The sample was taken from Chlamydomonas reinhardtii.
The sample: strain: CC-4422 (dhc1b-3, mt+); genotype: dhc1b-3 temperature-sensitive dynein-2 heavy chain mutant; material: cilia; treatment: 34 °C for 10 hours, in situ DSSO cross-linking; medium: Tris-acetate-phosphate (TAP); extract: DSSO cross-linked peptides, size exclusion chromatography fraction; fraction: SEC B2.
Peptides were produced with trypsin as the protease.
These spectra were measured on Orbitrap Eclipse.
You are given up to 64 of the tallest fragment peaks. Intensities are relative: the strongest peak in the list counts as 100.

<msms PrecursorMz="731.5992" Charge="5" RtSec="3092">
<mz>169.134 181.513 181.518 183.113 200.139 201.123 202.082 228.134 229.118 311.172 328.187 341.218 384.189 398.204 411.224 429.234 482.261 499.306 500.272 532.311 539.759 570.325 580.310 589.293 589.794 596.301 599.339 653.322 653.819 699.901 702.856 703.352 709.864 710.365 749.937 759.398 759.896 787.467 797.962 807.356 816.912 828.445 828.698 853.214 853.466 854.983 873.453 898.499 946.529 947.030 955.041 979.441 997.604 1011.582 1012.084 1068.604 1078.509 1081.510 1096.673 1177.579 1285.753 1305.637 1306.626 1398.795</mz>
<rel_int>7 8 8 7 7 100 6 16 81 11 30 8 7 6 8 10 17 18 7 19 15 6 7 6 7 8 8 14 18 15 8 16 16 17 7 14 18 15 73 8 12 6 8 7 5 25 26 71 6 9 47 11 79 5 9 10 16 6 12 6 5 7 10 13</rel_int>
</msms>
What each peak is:
787.467	y7+
997.604	y9+
499.306	y9++
1096.673	y10+
1398.795	y13+
699.901	y13++
797.962	y15++
532.311	y15+++
854.983	y16++
570.325	y16+++
898.499	y17++
955.041	y18++
1011.582	y19++
1068.604	y20++
229.118	b2+
328.187	b3+
429.234	b4+
500.272	b5+
599.339	b6+
1081.510	b10+
1306.626	b13+
653.819	b13++
703.352	b14++
759.896	b15++
816.912	b16++
873.453	b17++
946.529	y18-NH3++
411.224	b4-H2O+
482.261	b5-H2O+
201.123	a2+
200.139	internal LN-CO
202.082	internal SN
228.134	internal LN
311.172	internal NPV
341.218	internal LNI
398.204	internal SNPV
947.030	y18-NH3++ 13C
1012.084	y19++ 13C
Likeliest peptide: DLVTAVGQHC[Carbamidomethyl]PGAVLNIISNPVNSTVPIAAEQLKK
Probability correct: 0.99
Share of listed intensity explained: 78%